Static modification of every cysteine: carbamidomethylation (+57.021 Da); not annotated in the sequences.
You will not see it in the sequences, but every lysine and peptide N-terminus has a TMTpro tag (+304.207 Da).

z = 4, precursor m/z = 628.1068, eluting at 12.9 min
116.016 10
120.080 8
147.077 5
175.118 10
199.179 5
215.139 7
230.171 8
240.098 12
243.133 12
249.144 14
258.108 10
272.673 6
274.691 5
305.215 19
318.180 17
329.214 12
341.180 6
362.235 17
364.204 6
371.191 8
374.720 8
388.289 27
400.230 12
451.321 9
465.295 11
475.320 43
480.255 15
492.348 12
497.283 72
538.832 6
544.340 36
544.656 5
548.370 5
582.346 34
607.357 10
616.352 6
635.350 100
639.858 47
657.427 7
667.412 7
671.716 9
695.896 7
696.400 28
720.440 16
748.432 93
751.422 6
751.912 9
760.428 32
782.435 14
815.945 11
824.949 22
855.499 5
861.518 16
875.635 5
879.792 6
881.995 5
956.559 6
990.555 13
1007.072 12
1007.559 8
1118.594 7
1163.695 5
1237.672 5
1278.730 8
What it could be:
1) GLCLLEQIDSFKPPQR, 99%
Theoretical neutral mass: 2508.4020 Da | Mass error: -1.5 ppm | Share of listed intensity explained: 74% | Bond coverage: 14 of 15 | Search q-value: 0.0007 | Protein's organism: Homo sapiens | Observed mass: 2508.398 Da
Explained peaks: 120.080: F immonium, 175.118: y1, 215.139: internal LE-CO, 240.098: internal EQ-H2O, 243.133: internal LE, 249.144: y4²⁺, 258.108: internal EQ, 305.215: intact tag, 362.235: b1, 371.191: internal LEQ, 400.230: y3, 465.295: y5²⁺, 475.320: b2, 480.255: y4-NH3, 497.283: y4, 538.832: y6²⁺, 582.346: y7²⁺, 607.357: a3, 635.350: b3, 639.858: y8²⁺, 667.412: internal SFK, 696.400: y9²⁺, 720.440: a4, 748.432: b4, 751.422: y10-H2O²⁺, 751.912: y10-NH3²⁺, 760.428: y10²⁺, 782.435: internal DSFK, 815.945: y11-H2O²⁺, 824.949: y11²⁺, 861.518: b5, 990.555: b6, 1007.072: b12²⁺, 1163.695: y7

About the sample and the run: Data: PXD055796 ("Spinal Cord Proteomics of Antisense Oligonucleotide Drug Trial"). The specimen is from Homo sapiens. Sample conditions: run type: fraction series; material: spinal cord tissue; extract: high-pH reversed-phase peptide fraction; fraction: 24. Digestion was done with trypsin. The instrument was Orbitrap Astral, and the fragmentation method was HCD.